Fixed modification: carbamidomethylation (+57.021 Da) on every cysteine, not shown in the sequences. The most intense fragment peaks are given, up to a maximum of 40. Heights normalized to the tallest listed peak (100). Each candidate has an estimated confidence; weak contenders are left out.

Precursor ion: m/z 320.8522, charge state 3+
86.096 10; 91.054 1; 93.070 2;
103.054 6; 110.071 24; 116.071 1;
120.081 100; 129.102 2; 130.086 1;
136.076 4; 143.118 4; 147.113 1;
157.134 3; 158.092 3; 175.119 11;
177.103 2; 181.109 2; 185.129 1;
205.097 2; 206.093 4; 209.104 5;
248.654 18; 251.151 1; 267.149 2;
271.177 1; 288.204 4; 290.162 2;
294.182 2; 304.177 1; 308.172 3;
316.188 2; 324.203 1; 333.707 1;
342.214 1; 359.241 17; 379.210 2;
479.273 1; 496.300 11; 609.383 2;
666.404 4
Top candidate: FFGLHAIR, 99%
Molecular formula: C47H69N13O9
Calculated monoisotopic mass: 959.5341 Da
Matched intensity: 87%
Cleavages seen: 6 of 7
Source protein: Phosphatidylinositol-4-phosphate 5-kinase (TGME49_230490, S8F6A4)
Species: Toxoplasma gondii
Observed mass: 959.535 Da
Ions assigned: 120.081 imm(F) | 110.071 imm(H) | 248.654 y4++ | 359.241 y3 | 175.119 y1 | 496.300 y4 | 86.096 imm(L/I) | 209.104 internal HA | 666.404 y6 | 288.204 y2 | 158.092 y1-NH3 | 308.172 internal GLH | 157.134 internal AI-CO | 177.103 internal FG-CO | 205.097 internal FG | 379.210 internal GLHA | 181.109 internal HA-CO | 267.149 a2 | 609.383 y5 | 333.707 y6++ | 479.273 y4-NH3 | 251.151 internal LH | 342.214 y3-NH3 | 271.177 y2-NH3 | 185.129 internal AI

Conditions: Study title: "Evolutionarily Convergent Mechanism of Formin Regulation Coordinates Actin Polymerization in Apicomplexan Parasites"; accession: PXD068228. The sample comes from Toxoplasma gondii ME49. Sample conditions: strain: ME49; extract: in-gel tryptic digest. Digest: trypsin. The mass spectrometer used for acquisition was Orbitrap Eclipse.